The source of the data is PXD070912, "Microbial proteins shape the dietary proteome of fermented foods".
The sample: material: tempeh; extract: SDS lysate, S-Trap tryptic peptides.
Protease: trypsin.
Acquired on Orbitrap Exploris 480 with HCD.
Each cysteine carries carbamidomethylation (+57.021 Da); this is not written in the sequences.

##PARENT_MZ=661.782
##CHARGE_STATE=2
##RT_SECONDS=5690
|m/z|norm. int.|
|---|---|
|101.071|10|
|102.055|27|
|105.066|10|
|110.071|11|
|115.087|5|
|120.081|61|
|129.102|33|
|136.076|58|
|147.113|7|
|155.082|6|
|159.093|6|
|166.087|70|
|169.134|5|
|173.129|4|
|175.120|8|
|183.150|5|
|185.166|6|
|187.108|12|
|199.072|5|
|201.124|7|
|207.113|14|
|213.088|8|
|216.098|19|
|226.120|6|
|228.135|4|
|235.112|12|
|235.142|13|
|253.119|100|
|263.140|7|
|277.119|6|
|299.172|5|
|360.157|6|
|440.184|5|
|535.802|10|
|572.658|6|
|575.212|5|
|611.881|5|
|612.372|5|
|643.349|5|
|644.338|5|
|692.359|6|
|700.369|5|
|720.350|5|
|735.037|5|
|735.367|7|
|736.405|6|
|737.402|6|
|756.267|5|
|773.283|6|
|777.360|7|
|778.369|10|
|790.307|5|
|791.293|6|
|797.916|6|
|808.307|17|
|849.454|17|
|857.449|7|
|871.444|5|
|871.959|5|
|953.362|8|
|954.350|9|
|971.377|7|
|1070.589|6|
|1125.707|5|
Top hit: SQSDNFEYVSF (0.99)
Elemental formula: C59H79N13O22; Calculated monoisotopic mass: 1321.5463 Da; Explained intensity: 57%; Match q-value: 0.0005; Measured neutral mass: 1321.549 Da; Cleavage: one end was not made by the enzyme; Residues whose order the peaks leave open: S1-Q2, S3-E7
Ions assigned: 166.09 [y1], 253.12 [y2], 216.10 [b2], 808.31 [b7], 971.38 [b8], 199.07 [b2-NH3], 790.31 [b7-H2O], 791.29 [b7-NH3], 953.36 [b8-H2O], 954.35 [b8-NH3], 187.11 [int. VS], 235.14 [int. YV-CO], 263.14 [int. YV], 277.12 [int. FE], 440.18 [int. FEY], 101.07 [imm. Q], 102.06 [imm. E], 120.08 [imm. F], 136.08 [imm. Y]